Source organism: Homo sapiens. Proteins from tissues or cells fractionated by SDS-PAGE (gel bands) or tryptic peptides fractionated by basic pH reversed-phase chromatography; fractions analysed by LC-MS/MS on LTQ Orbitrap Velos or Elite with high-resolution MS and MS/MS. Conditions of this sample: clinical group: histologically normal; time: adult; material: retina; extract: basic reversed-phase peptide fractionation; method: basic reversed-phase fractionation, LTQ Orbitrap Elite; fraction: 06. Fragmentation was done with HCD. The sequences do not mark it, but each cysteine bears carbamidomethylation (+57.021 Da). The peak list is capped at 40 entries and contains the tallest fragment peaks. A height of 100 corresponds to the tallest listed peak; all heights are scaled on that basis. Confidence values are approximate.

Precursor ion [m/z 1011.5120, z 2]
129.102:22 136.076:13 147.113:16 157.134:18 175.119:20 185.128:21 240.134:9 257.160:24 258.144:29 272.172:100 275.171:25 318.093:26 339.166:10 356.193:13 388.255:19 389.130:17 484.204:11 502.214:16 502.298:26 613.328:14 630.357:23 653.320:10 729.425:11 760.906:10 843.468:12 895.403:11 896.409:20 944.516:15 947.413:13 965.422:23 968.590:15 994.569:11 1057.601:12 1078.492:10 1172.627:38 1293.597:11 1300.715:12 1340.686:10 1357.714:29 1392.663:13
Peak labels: 147.113 -> y1+ +K, 275.171 -> y2+ +Q, 388.255 -> y3+ +L, 502.298 -> y4+ +N, 630.357 -> y5+ +Q, 729.425 -> y6+ +V, 843.468 -> y7+ +N, 944.516 -> y8+ +T, 1057.601 -> y9+ +L, 1172.627 -> y10+ +D, 1300.715 -> y11+ +K, 760.906 -> y13++ +YG, 185.128 -> b2+ +LA, 502.214 -> b5+ +SDD, 965.422 -> b9+, 1293.597 -> b12+ +LTN, 1392.663 -> b13+ +V, 129.102 -> y1-H2O+, 257.160 -> y2-H2O+, 258.144 -> y2-NH3+, 613.328 -> y5-NH3+, 484.204 -> b5-H2O+, 947.413 -> b9-H2O+, 157.134 -> a2+, 318.093 -> int SDD, 356.193 -> int QNL, 389.130 -> int ASDD, 136.076 -> immonium Y
What it could be: {"LASDDYGKDLTNVQNLQK": 0.99}
PTMs: none
Theoretical neutral mass: 2021.0065 Da
Explained intensity: 66%
Backbone bonds with an ion: 13 of 17
Source protein: Spectrin alpha chain, non-erythrocytic 1 (SPTAN1, Q13813)
Residues: 701-718
Species: Homo sapiens
Precursor neutral mass: 2021.009 Da
Order taken from the database: L1-A2, S3-D5, Y6-G7